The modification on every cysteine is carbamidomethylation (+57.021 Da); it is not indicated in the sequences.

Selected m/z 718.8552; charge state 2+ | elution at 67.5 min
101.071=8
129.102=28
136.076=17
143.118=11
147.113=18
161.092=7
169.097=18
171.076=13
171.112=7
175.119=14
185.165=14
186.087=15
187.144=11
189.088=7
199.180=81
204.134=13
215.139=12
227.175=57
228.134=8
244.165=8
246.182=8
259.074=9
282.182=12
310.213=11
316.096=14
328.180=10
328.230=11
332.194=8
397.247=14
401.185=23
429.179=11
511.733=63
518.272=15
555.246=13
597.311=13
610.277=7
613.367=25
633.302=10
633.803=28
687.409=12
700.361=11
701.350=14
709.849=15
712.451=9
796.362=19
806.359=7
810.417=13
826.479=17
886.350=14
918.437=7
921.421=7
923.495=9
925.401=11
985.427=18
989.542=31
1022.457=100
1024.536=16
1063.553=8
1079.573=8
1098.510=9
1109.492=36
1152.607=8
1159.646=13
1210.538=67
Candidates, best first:
1. LLTSPEYDWQGK | 99%
Theoretical neutral mass: 1435.6983 Da; Precursor error: -1.7 ppm; Intensity explained: 58%; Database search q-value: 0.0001
Marked peaks:
101.071 → immonium Q
129.102 → y1-H2O+
136.076 → immonium Y
147.113 → y1+
161.092 → internal TS-CO
171.076 → internal TS-H2O
186.087 → internal QG
187.144 → internal LT-CO
189.088 → internal TS
199.180 → a2+
204.134 → y2+
215.139 → internal LT
227.175 → b2+
310.213 → b3-H2O+
332.194 → y3+
397.247 → b4-H2O+
511.733 → y8++
518.272 → y4+
555.246 → y9++
633.302 → y5+
709.849 → prec-H2O++
796.362 → y6+
925.401 → y7+
1022.457 → y8+
1109.492 → y9+
1210.538 → y10+

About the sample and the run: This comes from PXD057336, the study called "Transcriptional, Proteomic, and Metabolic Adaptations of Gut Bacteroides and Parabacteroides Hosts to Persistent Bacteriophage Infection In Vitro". Digested with trypsin. Peptides were fragmented with HCD and the spectra were recorded on Orbitrap Exploris 480.